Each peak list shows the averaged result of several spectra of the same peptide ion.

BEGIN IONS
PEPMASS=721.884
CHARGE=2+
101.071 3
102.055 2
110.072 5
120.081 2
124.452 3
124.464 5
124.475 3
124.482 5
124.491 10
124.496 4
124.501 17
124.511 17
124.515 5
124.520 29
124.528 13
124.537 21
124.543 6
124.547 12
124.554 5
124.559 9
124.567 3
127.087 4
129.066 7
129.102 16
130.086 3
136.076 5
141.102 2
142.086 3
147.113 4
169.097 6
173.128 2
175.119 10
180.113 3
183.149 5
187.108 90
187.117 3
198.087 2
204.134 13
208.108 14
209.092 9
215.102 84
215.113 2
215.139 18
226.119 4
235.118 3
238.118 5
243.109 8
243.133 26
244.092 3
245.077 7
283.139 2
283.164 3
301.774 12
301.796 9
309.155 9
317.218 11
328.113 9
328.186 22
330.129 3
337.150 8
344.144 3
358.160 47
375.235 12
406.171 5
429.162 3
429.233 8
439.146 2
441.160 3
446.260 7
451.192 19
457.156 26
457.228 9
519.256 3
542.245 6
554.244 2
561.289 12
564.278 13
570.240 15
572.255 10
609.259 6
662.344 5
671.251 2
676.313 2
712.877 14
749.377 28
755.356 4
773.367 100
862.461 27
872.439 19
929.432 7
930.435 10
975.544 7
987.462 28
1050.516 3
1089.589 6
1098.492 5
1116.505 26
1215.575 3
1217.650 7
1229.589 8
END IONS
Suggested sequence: QPGANIISTADSIR [secure]
Modified residues: none; Chemical formula: C60H103N19O22; Calculated mass: 1441.7525 Da; Intensity explained: 17%; From protein: Multidrug resistance protein MdtB (mdtB, P76398); Protein positions: 297-310; Organism: Escherichia coli; Residues whose order the peaks leave open: Q1-P2, T9-D11, S12-I13
Assignments:
y1: 175.119
y3: 375.235
y6: 662.344
y7: 749.377
y8: 862.461
y9: 975.544
y10: 1089.589
y12: 1217.650
b2: 226.119
b3: 283.139
b2-H2O: 208.108
b2-NH3: 209.092
b4-NH3: 337.150
b5-NH3: 451.192
b6-NH3: 564.278
b11-H2O: 1050.516
a1: 101.071
precursor-H2O²⁺: 712.877

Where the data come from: Sample: Escherichia coli. MS/MS fragmentation: HCD.